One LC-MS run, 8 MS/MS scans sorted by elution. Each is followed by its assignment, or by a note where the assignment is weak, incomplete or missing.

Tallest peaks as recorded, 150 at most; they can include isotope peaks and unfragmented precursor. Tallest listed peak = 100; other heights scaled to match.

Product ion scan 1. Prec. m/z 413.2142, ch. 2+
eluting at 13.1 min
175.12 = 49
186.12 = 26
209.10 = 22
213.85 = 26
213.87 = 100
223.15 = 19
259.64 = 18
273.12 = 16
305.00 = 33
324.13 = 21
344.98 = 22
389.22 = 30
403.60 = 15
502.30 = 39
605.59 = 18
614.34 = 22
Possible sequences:
  DAHLVDR (0.95)
Source protein: UDP-N-acetylmuramoylalanine--D-glutamate ligase (murD, P9WJL5) | Precursor neutral mass: 824.414 Da
Peak annotations: y1 at 175.12, y4 at 502.30, y3 at 389.22, b3 at 324.13, b5-H2O 2+ at 259.64, y2-NH3 at 273.12

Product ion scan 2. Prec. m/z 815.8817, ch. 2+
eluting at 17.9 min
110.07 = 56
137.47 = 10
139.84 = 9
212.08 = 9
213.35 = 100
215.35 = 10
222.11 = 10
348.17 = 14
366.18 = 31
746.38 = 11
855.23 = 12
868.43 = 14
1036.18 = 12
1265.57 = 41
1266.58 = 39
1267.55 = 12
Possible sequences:
  DLHPDANPGNPAAGER (0.60)
Precursor neutral mass: 1629.749 Da
Peak annotations: H immonium at 110.07, y13 at 1265.57, b3 at 366.18, y9 at 868.43, b3-H2O at 348.17

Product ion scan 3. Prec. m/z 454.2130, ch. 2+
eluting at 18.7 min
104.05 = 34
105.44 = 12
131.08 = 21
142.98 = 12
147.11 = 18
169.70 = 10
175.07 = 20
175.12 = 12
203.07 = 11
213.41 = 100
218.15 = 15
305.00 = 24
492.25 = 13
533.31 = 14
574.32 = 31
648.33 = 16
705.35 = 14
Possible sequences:
  DSMLQDAK (0.99)
Source protein: Uncharacterized protein Rv2927c (Rv2927c, P9WL15) | Precursor neutral mass: 906.411 Da
Peak annotations: M immonium at 104.05, y5 at 574.32, a2 at 175.07, y1 at 147.11, y2 at 218.15, y6 at 705.35, b2 at 203.07

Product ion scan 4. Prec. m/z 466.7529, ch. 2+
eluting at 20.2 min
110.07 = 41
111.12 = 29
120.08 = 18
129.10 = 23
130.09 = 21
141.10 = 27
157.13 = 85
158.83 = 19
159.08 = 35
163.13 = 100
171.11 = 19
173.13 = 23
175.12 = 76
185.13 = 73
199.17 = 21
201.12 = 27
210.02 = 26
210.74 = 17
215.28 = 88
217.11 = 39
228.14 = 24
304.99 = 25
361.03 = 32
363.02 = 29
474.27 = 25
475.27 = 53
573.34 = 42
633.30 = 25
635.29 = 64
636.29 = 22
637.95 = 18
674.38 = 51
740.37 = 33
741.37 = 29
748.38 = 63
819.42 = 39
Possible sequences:
  LALC(cam)QATR (0.99)
Source protein: Arginine--tRNA ligase (argS, P9WFW5) | Precursor neutral mass: 931.491 Da
Peak annotations: a2 at 157.13, y1 at 175.12, b2 at 185.13, y5 at 635.29, y6 at 748.38, y4 at 475.27, y7 at 819.42, b7-H2O at 740.37, y5 isotope at 636.29

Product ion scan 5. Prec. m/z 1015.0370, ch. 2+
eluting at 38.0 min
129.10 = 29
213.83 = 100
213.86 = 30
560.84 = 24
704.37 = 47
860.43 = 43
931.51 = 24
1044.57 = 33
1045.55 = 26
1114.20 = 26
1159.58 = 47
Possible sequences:
  KLASENNIDLAGVTGTGVGGR (0.60)
Precursor neutral mass: 2028.059 Da
Peak annotations: y8 at 704.37, y12 at 1044.57, y11 at 931.51

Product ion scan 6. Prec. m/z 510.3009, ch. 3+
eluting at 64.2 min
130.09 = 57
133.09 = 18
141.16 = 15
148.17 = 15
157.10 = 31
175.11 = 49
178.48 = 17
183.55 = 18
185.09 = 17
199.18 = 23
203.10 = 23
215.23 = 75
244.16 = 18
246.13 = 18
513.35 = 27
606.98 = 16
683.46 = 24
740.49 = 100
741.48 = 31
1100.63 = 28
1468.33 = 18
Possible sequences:
  TTLLSC(cam)LGGILRPK (0.90)
Precursor neutral mass: 1527.881 Da
Peak annotations: y7 at 740.49, y1-NH3 at 130.09, a2 at 175.11, y10 at 1100.63, y4 at 513.35, y6 at 683.46, b2 at 203.10, y2 at 244.16, b2-H2O at 185.09

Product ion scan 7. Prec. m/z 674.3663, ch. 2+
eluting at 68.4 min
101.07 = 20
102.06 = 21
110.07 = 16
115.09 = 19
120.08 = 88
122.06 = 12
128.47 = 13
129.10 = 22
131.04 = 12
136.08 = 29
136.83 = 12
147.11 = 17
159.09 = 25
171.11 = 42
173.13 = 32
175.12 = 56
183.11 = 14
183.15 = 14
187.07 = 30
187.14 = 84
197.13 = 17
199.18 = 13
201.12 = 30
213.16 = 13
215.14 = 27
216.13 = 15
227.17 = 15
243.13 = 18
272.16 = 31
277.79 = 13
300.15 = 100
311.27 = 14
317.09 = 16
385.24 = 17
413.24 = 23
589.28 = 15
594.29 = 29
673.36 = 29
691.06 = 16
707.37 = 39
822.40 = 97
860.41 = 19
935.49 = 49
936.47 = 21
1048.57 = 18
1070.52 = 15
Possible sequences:
  LGELIDLFNSAR (0.99)
Source protein: site-specific DNA-methyltransferase (adenine-specific) (hsdM, A0A654ZZN3) | Precursor neutral mass: 1346.718 Da
Peak annotations: b3 at 300.15, y7 at 822.40, F immonium at 120.08, y1 at 175.12, y8 at 935.49, b2 at 171.11, y6 at 707.37, a3 at 272.16, internal GE at 187.07, y5 at 594.29, b4 at 413.24, E immonium at 102.06, y9 at 1048.57, a4 at 385.24, internal LI at 227.17, internal LI-CO at 199.18

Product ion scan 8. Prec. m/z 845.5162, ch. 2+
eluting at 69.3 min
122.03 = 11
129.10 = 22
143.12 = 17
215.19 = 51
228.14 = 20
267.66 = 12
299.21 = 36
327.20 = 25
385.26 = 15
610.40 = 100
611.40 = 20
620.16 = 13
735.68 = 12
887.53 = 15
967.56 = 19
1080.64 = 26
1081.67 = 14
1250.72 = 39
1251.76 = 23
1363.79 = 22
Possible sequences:
  GLGVIGLLIEDPKPLR (0.90)
Source protein: Oxygen sensor histidine kinase response regulator DevS/DosS (devS, P9WGK3) | Precursor neutral mass: 1689.018 Da
Peak annotations: b7 at 610.40, b11 at 1080.64, b4 at 327.20, b7 isotope at 611.40, b3 at 228.14, y8 at 967.56, a2 at 143.12, y3 at 385.26

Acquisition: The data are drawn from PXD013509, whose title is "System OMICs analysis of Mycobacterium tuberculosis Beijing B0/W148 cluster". Organism(s): Mycobacterium tuberculosis. Proteogenomic and multi-omics characterisation of Mycobacterium tuberculosis strain RUS_B0, a representative of the Beijing B0/W148 cluster, compared with reference strain H37Rv. Label-free proteomics of cultured cells was combined with genome and RNA-seq data to find expression differences, correct gene start sites and identify new genes; the H37Rv proteome came from a separate dataset. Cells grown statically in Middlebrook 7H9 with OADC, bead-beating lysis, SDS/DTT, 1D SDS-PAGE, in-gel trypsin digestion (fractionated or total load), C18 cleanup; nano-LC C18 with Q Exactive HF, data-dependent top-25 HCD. Sample details: material: cells; medium: Middlebrook 7H9 with OADC; extract: whole-cell lysate, in-gel trypsin digest. The proteins had been digested by trypsin.